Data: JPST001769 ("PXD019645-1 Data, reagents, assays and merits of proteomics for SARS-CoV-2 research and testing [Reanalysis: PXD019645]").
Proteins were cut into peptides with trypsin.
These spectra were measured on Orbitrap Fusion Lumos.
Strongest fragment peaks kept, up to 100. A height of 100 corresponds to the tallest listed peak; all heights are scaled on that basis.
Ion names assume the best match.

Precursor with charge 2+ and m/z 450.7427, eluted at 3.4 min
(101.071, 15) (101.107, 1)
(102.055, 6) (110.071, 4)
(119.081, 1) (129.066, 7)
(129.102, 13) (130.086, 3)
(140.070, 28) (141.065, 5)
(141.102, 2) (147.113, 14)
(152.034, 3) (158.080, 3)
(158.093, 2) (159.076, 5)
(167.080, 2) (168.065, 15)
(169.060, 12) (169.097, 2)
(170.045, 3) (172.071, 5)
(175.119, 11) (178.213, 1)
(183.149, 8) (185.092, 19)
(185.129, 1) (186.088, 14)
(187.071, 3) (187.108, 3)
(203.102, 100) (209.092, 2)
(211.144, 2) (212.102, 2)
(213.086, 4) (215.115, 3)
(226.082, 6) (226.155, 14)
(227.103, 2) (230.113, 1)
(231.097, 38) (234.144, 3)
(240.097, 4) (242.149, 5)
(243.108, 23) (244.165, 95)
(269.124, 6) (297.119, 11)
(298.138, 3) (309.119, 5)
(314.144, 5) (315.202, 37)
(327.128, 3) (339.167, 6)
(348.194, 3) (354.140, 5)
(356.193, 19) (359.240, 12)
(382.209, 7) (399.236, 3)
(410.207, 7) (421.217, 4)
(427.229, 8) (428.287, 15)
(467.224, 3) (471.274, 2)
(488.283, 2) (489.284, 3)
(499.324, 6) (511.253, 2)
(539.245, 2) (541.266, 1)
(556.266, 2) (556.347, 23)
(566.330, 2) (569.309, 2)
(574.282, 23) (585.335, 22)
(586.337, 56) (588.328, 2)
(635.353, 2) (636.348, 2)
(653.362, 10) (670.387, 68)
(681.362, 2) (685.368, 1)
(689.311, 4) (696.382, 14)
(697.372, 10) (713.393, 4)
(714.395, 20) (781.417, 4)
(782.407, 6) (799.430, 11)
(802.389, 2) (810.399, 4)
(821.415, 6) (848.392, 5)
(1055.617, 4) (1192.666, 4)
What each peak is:
203.102,a2
244.165,y2
670.387,y7
231.097,b2
315.202,y3
556.347,y6
243.108,int(NGA)
356.193,int(NGAL)
101.071,int(GA-CO)
428.287,y4
147.113,y1
226.155,y2-H2O
129.102,y1-H2O
799.430,y8
653.362,y7-NH3
129.066,int(GA)
102.055,immonium E
499.324,y5
782.407,y8-NH3
242.149,int(GAL)
172.071,int(NG)
213.086,b2-H2O
781.417,y8-H2O
130.086,y1-NH3
327.128,b3-H2O
169.097,int(AP)
141.102,int(AP-CO)
101.107,immonium K
185.129,int(AL)
Shortlist:
- TENGALAPK (confidence 99%)
Mods: none
Formula: C38H65N11O14
Calculated mass: 899.4712 Da
Precursor mass error: -0.4 ppm
Share of listed intensity explained: 54%
Backbone bonds with an ion: 8 of 8
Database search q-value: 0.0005
Neutral mass: 899.471 Da